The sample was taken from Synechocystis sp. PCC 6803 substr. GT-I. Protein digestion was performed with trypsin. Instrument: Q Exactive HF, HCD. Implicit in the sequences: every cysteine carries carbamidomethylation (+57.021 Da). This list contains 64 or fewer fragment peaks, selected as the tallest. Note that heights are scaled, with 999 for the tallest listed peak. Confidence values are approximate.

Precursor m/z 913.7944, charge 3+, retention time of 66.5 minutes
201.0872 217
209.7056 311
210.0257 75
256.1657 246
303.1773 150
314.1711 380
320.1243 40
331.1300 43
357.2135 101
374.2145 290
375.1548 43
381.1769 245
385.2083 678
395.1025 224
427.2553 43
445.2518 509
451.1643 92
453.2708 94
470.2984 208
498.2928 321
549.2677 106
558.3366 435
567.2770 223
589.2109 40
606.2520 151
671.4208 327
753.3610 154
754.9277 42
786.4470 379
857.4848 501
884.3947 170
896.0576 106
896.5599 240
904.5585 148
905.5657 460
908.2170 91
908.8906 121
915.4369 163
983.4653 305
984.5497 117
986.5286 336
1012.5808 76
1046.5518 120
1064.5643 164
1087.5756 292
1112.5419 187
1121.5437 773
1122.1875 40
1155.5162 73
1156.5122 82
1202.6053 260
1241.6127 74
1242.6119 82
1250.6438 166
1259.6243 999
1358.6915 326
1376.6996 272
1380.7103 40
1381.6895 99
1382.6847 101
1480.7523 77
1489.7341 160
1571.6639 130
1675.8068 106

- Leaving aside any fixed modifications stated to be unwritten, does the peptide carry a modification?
  None.

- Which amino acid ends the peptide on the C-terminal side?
  R, that is, arginine.

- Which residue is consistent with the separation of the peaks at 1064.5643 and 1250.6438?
  It works out to 186.0795, which fits tryptophan (W) (residue mass 186.0793).

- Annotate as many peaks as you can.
  201.0872,int AE
256.1657,b3
303.1773,y2
314.1711,int LAE
357.2135,a4
374.2145,y3
381.1769,int PPAD
385.2083,b4
427.2553,int LAEL
445.2518,y4
470.2984,a5
498.2928,b5
558.3366,y5
567.2770,int PPADSV
671.4208,y6
786.4470,y7
857.4848,y8
986.5286,y9
1046.5518,b11-H2O
1064.5643,b11
1087.5756,y10
1112.5419,y21-H2O^2
1121.5437,y21^2
1202.6053,y11
1241.6127,y12-H2O
1242.6119,y23^2
1250.6438,b12
1259.6243,y12
1358.6915,y13
1381.6895,b13
1382.6847,b13 iso1
1480.7523,b14
1489.7341,y14
1675.8068,y15

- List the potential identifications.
  1. ALAELPPADSVWMVGDTEADILAAQR (confident)

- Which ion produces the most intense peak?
  m/z 1259.6243 corresponds to y12, i.e. the last 12 residues (GDTEADILAAQR), charge 1+.